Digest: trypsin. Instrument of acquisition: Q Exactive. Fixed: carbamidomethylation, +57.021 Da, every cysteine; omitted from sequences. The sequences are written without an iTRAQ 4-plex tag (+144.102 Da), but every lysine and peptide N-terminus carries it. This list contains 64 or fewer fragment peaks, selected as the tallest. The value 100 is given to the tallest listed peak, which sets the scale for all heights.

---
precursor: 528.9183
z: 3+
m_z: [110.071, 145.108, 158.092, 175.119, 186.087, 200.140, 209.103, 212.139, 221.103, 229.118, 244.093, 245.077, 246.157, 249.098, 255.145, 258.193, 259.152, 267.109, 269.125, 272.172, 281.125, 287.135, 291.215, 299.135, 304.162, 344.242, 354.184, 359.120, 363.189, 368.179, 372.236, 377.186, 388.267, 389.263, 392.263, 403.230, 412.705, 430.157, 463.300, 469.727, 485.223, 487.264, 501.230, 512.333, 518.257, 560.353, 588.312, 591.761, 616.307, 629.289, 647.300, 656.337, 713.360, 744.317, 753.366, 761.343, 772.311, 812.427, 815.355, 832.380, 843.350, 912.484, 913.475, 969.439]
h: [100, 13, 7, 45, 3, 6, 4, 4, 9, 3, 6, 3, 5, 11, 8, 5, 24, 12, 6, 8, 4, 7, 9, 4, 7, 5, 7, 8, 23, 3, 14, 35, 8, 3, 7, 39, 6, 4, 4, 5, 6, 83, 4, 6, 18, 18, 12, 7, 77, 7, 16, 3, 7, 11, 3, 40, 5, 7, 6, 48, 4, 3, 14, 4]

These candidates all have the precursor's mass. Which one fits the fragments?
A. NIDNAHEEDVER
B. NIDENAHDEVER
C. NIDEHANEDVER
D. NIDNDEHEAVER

Candidate C. Matching b and y ions: 10 for A, 12 for B, 18 for C and 7 for D.

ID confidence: 0.99
Fragment matches: 110.071 immonium H, 487.264 b3, 616.307 b4, 832.380 y7, 175.119 y1, 761.343 y6, 403.230 y3, 377.186 b5 2+, 259.152 b1, 518.257 y4, 647.300 y5, 372.236 b2, 145.108 cleaved tag, 588.312 a4, 267.109 int(EH), 744.317 y6-NH3, 249.098 int(EH-H2O), 359.120 int(NED), 591.761 b9 2+, 629.289 y5-H2O, 304.162 y2, 158.092 y1-NH3, 287.135 y2-NH3, 412.705 b6 2+, 815.355 y7-NH3, 244.093 int(NE), 485.223 y8 2+, 469.727 b7 2+, 344.242 a2, 501.230 y4-NH3, 430.157 int(ANED), 209.103 int(HA), 969.439 y8, 368.179 b5-H2O 2+, 186.087 int(AN), 753.366 b5, 229.118 int(ID), 245.077 int(DE)